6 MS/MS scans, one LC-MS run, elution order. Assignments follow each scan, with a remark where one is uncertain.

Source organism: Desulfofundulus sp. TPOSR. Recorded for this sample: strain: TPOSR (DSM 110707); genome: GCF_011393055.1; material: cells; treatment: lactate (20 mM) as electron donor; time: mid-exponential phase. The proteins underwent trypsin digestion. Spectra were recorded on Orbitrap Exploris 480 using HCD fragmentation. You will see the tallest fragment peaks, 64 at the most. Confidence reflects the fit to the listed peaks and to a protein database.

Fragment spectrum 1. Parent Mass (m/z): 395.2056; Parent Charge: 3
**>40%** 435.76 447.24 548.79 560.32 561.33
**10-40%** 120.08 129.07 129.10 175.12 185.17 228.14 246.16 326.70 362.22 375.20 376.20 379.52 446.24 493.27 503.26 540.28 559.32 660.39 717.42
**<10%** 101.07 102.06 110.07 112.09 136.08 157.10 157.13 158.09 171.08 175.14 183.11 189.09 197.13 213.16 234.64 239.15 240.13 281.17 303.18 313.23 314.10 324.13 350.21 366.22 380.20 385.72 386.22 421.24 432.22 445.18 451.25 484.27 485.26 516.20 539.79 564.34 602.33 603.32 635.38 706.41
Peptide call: SE(-h2o)DFAALHRR
Confidence: 65%
Next best: SED(-h2o)FAALHRR 15%; S(-h2o)EDFAALHRR 5%
The site of the modification is ambiguous.
Observed mass: 1182.595 Da
Peak annotations (top candidate): [(110.07, "Imm-H"), (112.09, "Imm-R-17"), (120.08, "Imm-F"), (158.09, "y1-17"), (171.08, "a2"), (175.12, "y1"), (234.64, "y3^2"), (314.10, "b3"), (326.70, "y5^2"), (362.22, "y6^2"), (435.76, "y7^2"), (445.18, "internal E(-h2o)DFA"), (451.25, "y3-17"), (484.27, "y8-18^2"), (493.27, "y8^2"), (540.28, "y9-17^2"), (548.79, "y9^2"), (564.34, "y4-17"), (635.38, "y5-17"), (706.41, "y6-17")]

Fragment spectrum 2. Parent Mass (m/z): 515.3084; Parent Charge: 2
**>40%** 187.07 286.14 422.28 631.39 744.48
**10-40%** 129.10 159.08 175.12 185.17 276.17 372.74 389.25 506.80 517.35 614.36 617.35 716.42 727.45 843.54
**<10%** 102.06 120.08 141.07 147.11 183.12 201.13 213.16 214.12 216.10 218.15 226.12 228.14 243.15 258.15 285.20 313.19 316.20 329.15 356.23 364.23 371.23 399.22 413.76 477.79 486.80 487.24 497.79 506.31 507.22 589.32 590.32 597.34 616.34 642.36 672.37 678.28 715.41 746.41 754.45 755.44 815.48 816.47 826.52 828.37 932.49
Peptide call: GEVLNKITR
Confidence: 99%
Next best: n/a
Modified residues: none
Mass error: +4.3 ppm
Intensity explained: 81%
Source protein: ATP synthase subunit delta (atpH, A0A1M6HNW3)
Observed mass: 1028.602 Da
Peptide ends: one end was not made by the enzyme
Residues the ladder does not order: none
Peak annotations: [(102.06, "Imm-E"), (159.08, "a2"), (175.12, "y1"), (185.17, "internal VL-28"), (187.07, "b2"), (213.16, "internal VL"), (243.15, "internal NK"), (258.15, "a3"), (276.17, "y2"), (286.14, "b3"), (316.20, "y5^2"), (356.23, "internal LNK"), (364.23, "y6-17^2"), (372.74, "y6^2"), (389.25, "y3"), (399.22, "b4"), (413.76, "y7-17^2"), (422.28, "y7^2"), (477.79, "y8-18^2"), (486.80, "y8^2"), (506.31, "precursor-18^2"), (506.80, "precursor-17^2"), (517.35, "y4"), (614.36, "y5-17"), (631.39, "y5"), (727.45, "y6-17"), (744.48, "y6"), (754.45, "b7"), (826.52, "y7-17"), (843.54, "y7")]

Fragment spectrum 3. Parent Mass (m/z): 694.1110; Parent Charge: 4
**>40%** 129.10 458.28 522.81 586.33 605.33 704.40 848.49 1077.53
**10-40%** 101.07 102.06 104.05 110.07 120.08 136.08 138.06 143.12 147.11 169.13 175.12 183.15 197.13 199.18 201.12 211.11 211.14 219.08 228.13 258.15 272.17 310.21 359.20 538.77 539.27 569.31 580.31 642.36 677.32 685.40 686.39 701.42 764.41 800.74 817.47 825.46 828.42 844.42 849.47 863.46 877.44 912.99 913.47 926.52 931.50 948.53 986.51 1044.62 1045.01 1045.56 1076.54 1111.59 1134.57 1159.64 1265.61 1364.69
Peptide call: AM(ox)EIVHNTPELLKYMETAVQVSPR isolated at M+1
Confidence: 85%
Next best: none of these 15%
Modified residues: oxidation on M2
Intensity explained: 27%
Source protein: Carbamoyl phosphate synthase large chain (carB, A0A1M6J1Q2)
Observed mass: 2772.415 Da (M+1 peak)
Residues the ladder does not order: A1-M2, E3-L12, K13-Y14, M15-A18
Peak annotations: [(101.07, "Imm-Q"), (102.06, "Imm-E"), (104.05, "Imm-M"), (110.07, "Imm-H"), (136.08, "Imm-Y"), (175.12, "y1"), (219.08, "b2"), (272.17, "y2"), (359.20, "y3"), (458.28, "y4"), (569.31, "y5-17"), (586.33, "y5"), (685.40, "y6"), (828.42, "b14^2"), (1364.69, "b12")]

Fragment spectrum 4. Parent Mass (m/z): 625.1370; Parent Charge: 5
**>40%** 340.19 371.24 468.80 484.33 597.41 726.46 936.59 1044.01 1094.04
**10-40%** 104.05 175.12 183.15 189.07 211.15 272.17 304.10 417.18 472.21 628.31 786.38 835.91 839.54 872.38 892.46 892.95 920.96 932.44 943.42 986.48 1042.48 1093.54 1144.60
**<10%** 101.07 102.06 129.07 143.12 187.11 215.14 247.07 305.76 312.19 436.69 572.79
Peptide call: no reliable match
Observed mass: 3120.649 Da

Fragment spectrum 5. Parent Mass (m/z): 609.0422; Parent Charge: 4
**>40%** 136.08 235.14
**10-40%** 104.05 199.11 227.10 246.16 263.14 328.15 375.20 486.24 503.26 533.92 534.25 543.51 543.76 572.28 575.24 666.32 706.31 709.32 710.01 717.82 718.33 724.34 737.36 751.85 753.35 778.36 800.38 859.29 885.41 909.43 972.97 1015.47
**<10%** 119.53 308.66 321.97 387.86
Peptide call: YVPETLMPALEELTAAYQEAR plus a calcium ion in place of two protons (+37.947 Da), site not determined
Confidence: 90%
Next best: n/a
Source protein: Tryptophan synthase beta chain (trpB, A0A1M6HGP1)
Observed mass: 2432.140 Da
Peak annotations: [(104.05, "Imm-M"), (136.08, "Imm-Y"), (199.11, "internal PE-28"), (227.10, "internal PE"), (235.14, "a2"), (246.16, "y2"), (263.14, "b2"), (328.15, "internal PET"), (375.20, "y3"), (486.24, "y4-17"), (503.26, "y4"), (543.51, "y19^4"), (543.76, "y19^4 iso1"), (572.28, "b5-18"), (666.32, "y5"), (737.36, "y6"), (751.85, "y13^2"), (800.38, "y14^2"), (909.43, "y8"), (972.97, "y17^2")]

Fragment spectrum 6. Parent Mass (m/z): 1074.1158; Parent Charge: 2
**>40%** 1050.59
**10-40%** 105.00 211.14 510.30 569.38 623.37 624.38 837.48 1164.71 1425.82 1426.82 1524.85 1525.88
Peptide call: PLLDAIVDFLPAPTDIPAIR
Confidence: 90%
Next best: n/a
Modified residues: none
Mass error: +6.2 ppm
Intensity explained: 66%
Source protein: Elongation factor G (fusA, A0A1M6LYS9)
Observed mass: 2146.217 Da
Peptide ends: one end was not made by the enzyme
Residues the ladder does not order: P1-L2, L3-A5, V7-D8, F9-L10, P11-D15, I16-R20
Peak annotations: [(211.14, "b2"), (510.30, "b5"), (569.38, "y5"), (623.37, "b6"), (837.48, "b8"), (1050.59, "y10"), (1524.85, "y14")]